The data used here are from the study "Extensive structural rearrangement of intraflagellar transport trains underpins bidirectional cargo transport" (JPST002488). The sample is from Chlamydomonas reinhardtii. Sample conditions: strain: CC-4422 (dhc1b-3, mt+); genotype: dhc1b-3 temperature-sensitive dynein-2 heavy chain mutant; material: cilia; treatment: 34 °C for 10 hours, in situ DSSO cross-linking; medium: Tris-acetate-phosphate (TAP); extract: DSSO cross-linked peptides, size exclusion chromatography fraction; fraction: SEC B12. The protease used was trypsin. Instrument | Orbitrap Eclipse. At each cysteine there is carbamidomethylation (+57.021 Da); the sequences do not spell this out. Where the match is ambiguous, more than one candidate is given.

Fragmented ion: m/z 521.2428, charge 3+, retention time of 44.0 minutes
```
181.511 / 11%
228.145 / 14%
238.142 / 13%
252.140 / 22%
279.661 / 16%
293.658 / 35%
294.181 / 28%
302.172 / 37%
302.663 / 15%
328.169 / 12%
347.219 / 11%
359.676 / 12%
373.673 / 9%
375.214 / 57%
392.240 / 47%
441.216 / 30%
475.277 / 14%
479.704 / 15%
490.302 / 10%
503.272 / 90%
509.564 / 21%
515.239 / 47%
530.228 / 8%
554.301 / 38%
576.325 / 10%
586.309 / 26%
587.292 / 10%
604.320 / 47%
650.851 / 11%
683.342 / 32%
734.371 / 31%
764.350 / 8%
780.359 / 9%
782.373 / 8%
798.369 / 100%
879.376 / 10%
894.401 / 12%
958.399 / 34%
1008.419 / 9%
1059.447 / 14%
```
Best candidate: RAFQTCDELM(+15.99)FK
Probability: 99%
Mods: oxidation on M10
Monoisotopic mass: 1560.7065 Da
Precursor error: +0.1 ppm
Backbone bonds with an ion: 9 of 11
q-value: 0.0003
From protein: Kinesin associated protein (KAP, Q5G8B9)
Location: 549-560
Organism: Chlamydomonas reinhardtii
Measured neutral mass: 1560.707 Da
Annotation:
- 228.15: b2
- 252.14: b4(2+)
- 293.66: b5-H2O(2+)
- 294.18: y2
- 302.66: b5(2+)
- 347.22: a3
- 373.67: b6-H2O(2+)
- 375.21: b3
- 441.22: y3
- 475.28: a4
- 479.70: y7(2+)
- 490.30: y4-CH4SO
- 503.27: b4
- 515.24: precursor-H2O(3+)
- 530.23: y8(2+)
- 554.30: y4
- 576.33: a5
- 586.31: b5-H2O
- 587.29: b5-NH3
- 604.32: b5
- 683.34: y5
- 734.37: y6-CH4SO
- 764.35: b6
- 780.36: y6-H2O
- 798.37: y6
- 879.38: b7
- 894.40: y7-CH4SO
- 958.40: y7
- 1008.42: b8
- 1059.45: y8